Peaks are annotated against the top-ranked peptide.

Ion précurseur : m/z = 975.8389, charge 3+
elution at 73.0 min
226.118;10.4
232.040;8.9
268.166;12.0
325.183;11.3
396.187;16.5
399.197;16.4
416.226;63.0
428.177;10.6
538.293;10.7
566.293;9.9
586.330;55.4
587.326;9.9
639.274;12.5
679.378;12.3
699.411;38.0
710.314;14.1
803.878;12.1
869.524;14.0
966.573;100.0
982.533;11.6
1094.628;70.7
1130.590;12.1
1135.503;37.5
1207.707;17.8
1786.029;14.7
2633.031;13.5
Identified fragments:
- 226.12: internal PQ
- 268.17: internal PGI
- 396.19: internal P(+15.99)GPQ
- 399.20: y4-NH3
- 416.23: y4
- 428.18: b5
- 566.29: internal P(+15.99)GPQGL
- 586.33: y6
- 639.27: b8-H2O
- 699.41: y7
- 710.31: b9-H2O
- 869.52: y9
- 966.57: y10
- 1094.63: y12
- 1135.50: b14-H2O
- 1207.71: y13
Rank 1: GPSGEAGTAGPP(+15.99)GTP(+15.99)GPQGLLGAPGILGLPGSR, 35%

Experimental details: The sample was prepared from Homo sapiens. Recorded for this sample: material: skin, inner arm (sun-protected); extract: insoluble ECM fraction (CNBr digest). Protease for the digest: trypsin. Instrument: LTQ Orbitrap Velos, HCD.